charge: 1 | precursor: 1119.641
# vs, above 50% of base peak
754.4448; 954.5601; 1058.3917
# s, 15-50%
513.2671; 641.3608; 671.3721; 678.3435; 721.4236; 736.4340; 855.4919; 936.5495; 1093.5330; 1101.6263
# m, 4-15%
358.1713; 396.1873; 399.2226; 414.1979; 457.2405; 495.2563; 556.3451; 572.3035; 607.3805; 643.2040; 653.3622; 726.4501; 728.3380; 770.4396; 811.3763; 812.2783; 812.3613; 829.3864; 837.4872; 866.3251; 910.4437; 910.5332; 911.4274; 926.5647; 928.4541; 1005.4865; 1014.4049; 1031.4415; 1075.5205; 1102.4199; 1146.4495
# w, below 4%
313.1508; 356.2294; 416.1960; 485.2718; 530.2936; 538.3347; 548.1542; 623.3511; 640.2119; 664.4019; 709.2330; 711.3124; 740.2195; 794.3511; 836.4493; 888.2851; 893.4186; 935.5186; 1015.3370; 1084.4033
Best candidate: LAVDGGKLTVF
Estimated confidence: 99%
Modifications: none | Molecular formula: C52H86N12O15 | Monoisotopic mass: 1118.6336 Da | Intensity explained: 54% | Taxon: Homo sapiens | Observed mass: 1118.634 Da
Peak annotations:
- int. GGKL, 356.23
- int. DGGK, 358.17
- b4, 399.22
- a6, 485.27
- b6-H2O, 495.26
- b6, 513.27
- y5, 607.38
- b7-H2O, 623.35
- b7, 641.36
- y6, 664.40
- y7, 721.42
- a8, 726.45
- b8-H2O, 736.43
- b8, 754.44
- y8, 836.45
- b9-H2O, 837.49
- b9, 855.49
- a10, 926.56
- y9, 935.52
- b10-H2O, 936.55
- b10, 954.56
- prec-H2O, 1101.63

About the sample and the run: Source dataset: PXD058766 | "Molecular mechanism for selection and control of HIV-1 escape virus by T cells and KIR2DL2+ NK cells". Species in the dataset: Homo sapiens and Human immunodeficiency virus 1. The sample: strain: CD4.221-C*12:02; material: B lymphoblastoid cells; treatment: HIV-1 NL4-3 PolV472A infection; genotype: virus Pol V472A mutant; time: 3 days post infection; extract: HLA class I peptides (W6/32 immunoprecipitation); fraction: odd fraction pool. A protease was not used on the sample before the peptides were measured. Source instrument: Q Exactive HF.